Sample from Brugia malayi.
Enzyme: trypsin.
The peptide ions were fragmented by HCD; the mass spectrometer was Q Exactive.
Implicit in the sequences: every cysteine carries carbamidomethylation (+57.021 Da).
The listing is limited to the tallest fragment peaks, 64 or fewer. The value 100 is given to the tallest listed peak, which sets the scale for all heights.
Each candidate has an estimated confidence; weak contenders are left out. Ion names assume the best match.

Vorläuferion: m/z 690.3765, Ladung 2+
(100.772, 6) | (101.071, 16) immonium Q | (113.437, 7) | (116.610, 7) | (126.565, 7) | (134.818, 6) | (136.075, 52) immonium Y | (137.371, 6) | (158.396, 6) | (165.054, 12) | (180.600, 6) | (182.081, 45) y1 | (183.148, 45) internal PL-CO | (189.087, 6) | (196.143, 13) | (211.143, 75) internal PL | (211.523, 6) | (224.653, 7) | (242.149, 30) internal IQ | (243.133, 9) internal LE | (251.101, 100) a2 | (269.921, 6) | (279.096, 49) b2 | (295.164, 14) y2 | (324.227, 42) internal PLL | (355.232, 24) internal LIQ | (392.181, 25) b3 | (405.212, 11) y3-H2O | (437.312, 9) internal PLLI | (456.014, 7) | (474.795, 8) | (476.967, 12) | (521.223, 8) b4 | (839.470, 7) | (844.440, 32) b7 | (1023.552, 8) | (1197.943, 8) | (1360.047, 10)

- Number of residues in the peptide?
  The peptide is 11 residues long.

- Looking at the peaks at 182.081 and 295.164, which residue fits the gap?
  Spacing 113.083 -> leucine or isoleucine (L/I), residue mass 113.084.

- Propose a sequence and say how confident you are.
  DYLEPLLIQLY 99%

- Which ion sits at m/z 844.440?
  At m/z 844.440 the ion is b7, which denotes the first 7 residues (DYLEPLL), charge 1+.